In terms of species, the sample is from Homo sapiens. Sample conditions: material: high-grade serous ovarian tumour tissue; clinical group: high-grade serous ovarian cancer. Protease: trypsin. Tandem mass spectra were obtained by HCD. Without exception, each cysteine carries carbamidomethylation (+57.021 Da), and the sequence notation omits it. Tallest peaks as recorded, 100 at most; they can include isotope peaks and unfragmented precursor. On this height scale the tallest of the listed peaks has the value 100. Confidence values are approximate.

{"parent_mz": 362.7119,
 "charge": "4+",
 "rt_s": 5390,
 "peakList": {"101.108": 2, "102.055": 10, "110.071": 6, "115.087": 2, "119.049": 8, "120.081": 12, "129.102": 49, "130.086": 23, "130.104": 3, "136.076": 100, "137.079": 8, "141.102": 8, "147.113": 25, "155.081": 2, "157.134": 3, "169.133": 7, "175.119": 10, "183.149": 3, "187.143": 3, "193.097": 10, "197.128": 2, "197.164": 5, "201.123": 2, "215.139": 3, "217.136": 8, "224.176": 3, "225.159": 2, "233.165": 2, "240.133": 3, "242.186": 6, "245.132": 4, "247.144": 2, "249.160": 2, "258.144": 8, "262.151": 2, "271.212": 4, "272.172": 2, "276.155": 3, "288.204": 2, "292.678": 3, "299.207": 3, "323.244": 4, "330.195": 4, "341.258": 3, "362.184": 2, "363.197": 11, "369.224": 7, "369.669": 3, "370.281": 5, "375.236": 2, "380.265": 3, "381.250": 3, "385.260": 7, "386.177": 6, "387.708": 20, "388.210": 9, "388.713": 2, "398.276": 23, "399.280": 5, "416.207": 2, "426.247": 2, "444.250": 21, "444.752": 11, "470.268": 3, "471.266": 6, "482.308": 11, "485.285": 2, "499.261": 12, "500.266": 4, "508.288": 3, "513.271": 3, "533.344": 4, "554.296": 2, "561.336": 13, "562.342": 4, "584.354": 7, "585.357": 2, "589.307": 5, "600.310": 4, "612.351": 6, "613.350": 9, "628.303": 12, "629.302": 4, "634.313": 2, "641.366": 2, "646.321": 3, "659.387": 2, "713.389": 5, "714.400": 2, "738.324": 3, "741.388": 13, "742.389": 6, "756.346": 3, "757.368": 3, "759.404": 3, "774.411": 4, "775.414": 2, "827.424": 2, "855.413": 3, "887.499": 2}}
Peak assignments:
147.113	y1 +K
276.155	y2 +E
659.387	y5 +RNL
330.195	y5²⁺
774.411	y6 +D
387.708	y6²⁺
887.499	y7 +L
444.250	y7²⁺
554.296	y9²⁺ +GY
242.186	b2 +KL
341.258	b3 +V
398.276	b4 +G
561.336	b5 +Y
129.102	y1-H2O
130.086	y1-NH3
258.144	y2-H2O
641.366	y5-H2O
224.176	b2-H2O
225.159	b2-NH3
323.244	b3-H2O
380.265	b4-H2O
381.250	b4-NH3
101.108	a1
370.281	a4
533.344	a5
386.177	DRN internal
499.261	LDRN internal
102.055	immonium E
136.076	immonium Y
130.104	y1-H2O 13C
137.079	immonium Y 13C
388.210	y6²⁺ 13C
388.713	y6²⁺ 13C2
399.280	b4 13C
444.752	y7²⁺ 13C
500.266	LDRN internal 13C
562.342	b5 13C
775.414	y6 13C
ID: KLVGYLDRNLEK
Certainty: 0.99
Elemental formula: C65H110N18O19 | Theoretical neutral mass: 1446.8195 Da | Precursor error: -0.7 ppm | Intensity explained: 59% | Protein: Prosaposin (PSAP, P07602) | Location: 414-425 | Species: Homo sapiens | Observed mass: 1446.818 Da | Order not fixed by the main ion series: K1-L2, R8-L10